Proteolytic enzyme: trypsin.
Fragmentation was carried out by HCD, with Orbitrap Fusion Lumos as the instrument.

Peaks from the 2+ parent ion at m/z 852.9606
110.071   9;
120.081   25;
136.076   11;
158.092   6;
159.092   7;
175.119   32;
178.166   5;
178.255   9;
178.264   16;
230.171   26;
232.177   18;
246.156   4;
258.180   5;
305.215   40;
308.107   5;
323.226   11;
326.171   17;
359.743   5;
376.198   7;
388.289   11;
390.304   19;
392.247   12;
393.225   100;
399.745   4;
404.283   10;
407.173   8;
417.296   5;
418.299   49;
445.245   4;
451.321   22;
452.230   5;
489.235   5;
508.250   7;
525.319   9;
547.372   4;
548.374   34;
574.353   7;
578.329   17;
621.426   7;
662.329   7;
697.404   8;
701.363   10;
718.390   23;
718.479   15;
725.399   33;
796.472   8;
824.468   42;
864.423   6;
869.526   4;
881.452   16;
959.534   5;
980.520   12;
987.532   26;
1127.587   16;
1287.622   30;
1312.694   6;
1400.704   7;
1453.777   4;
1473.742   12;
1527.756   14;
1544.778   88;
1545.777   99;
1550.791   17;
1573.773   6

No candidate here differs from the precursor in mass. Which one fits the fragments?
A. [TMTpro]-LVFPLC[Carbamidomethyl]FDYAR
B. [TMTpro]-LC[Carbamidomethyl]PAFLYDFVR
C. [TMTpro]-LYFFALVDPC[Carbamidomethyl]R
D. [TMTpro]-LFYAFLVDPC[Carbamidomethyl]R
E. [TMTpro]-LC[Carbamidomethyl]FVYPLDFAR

[TMTpro]-LC[Carbamidomethyl]FVYPLDFAR (E).

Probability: 0.99
Identified fragments:
* 175.119 = y1
* 246.156 = y2
* 393.225 = y3
* 508.250 = y4
* 718.390 = y6
* 881.452 = y7
* 980.520 = y8
* 1127.587 = y9
* 1287.622 = y10
* 418.299 = b1
* 578.329 = b2
* 725.399 = b3
* 824.468 = b4
* 987.532 = b5
* 1312.694 = b8
* 158.092 = y1-NH3
* 376.198 = y3-NH3
* 701.363 = y6-NH3
* 864.423 = y7-NH3
* 390.304 = a1
* 697.404 = a3
* 796.472 = a4
* 959.534 = a5
* 308.107 = int. C[Carbamidomethyl]F
* 326.171 = int. PLD
* 407.173 = int. C[Carbamidomethyl]FV
* 489.235 = int. YPLD
* 120.081 = imm. F
* 136.076 = imm. Y
* 305.215 = whole tag